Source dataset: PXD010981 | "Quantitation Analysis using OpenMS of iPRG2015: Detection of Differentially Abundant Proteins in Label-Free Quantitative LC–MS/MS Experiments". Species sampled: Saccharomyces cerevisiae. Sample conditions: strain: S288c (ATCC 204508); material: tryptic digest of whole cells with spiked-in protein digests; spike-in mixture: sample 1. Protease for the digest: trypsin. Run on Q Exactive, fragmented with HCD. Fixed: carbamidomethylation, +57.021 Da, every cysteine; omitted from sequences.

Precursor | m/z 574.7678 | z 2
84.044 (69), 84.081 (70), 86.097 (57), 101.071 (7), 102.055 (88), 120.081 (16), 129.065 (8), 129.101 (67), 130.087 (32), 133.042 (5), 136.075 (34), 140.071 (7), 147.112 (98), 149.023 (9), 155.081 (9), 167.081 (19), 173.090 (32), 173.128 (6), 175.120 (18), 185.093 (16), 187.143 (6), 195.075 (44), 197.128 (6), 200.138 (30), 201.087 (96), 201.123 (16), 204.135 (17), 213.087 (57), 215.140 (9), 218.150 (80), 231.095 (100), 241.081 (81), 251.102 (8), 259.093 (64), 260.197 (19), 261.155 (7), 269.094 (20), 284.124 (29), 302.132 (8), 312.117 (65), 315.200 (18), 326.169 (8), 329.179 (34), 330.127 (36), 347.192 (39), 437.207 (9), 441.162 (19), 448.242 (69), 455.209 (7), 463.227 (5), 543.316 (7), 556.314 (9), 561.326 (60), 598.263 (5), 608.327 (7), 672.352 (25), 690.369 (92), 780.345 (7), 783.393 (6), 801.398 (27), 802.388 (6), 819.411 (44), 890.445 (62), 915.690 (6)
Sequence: EEAEELTEAK, 99%
Modifications: none
Elemental formula: C47H77N11O22
Calculated mass: 1147.5245 Da
Precursor mass error: -3.0 ppm
Bonds covered: 8 of 9
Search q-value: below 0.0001
Source protein: Histidine biosynthesis trifunctional protein (HIS4, P00815)
Organism: Saccharomyces cerevisiae
Order taken from the database: none
Peak assignments: a2 at 231.10; y1 at 147.11; internal EA at 201.09; y6 at 690.37; a1 at 102.06; b2-H2O at 241.08; y2 at 218.15; immonium K-NH3 at 84.08; y4 at 448.24; immonium E-H2O at 84.04; y1-H2O at 129.10; b3-H2O at 312.12; b2 at 259.09; y8 at 890.45; y5 at 561.33; immonium L/I at 86.10; y7 at 819.41; y3 at 347.19; b3 at 330.13; y3-H2O at 329.18; y1-NH3 at 130.09; internal EA-CO at 173.09; y2-H2O at 200.14; y7-H2O at 801.40; y6-H2O at 672.35; b4-H2O at 441.16; y2-NH3 at 201.12; internal LT at 215.14; y8-NH3^2 at 437.21; a3 at 302.13; y5-H2O at 543.32; y7-NH3 at 802.39; internal LT-CO at 187.14; internal LT-H2O at 197.13